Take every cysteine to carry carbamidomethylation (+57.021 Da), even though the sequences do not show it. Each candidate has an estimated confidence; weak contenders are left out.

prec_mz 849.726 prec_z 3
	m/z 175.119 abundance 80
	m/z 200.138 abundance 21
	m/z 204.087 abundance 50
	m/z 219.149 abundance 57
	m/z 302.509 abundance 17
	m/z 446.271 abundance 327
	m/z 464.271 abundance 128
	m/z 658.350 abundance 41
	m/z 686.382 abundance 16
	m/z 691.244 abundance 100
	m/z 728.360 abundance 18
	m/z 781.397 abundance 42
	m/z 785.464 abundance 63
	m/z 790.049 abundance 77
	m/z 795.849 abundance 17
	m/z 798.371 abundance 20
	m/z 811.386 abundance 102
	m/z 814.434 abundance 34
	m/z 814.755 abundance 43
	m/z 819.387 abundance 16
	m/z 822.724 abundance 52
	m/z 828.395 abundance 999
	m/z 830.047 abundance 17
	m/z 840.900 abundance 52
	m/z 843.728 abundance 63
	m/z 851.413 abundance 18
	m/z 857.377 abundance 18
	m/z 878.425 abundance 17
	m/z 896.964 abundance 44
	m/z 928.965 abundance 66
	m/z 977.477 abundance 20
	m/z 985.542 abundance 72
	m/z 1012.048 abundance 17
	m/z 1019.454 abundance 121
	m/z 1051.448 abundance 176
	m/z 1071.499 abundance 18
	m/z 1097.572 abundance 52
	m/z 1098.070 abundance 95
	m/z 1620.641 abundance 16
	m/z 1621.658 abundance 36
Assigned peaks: y1 (175.12); y4 (446.27); y8^2+ (464.27); y6 (658.35); b6 (691.24); y22^3+ (811.39); prec-CH4SO^3+ (828.40); prec-H2O^3+ (843.73); y17-CH4SO^2+ (896.96); y17^2+ (928.97); y18-H2O^2+ (977.48); b19^2+ (1051.45); b15 (1620.64)
What it could be:
1. DSCRGDSGGPLM(+15.99)QQDRLPDGTLR | toss-up, 60%

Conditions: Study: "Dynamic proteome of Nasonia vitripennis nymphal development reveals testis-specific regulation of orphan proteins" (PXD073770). The sample was obtained from Nasonia vitripennis. Enzymatic digestion was performed using trypsin. What were the spectra measured on? Q Exactive HF.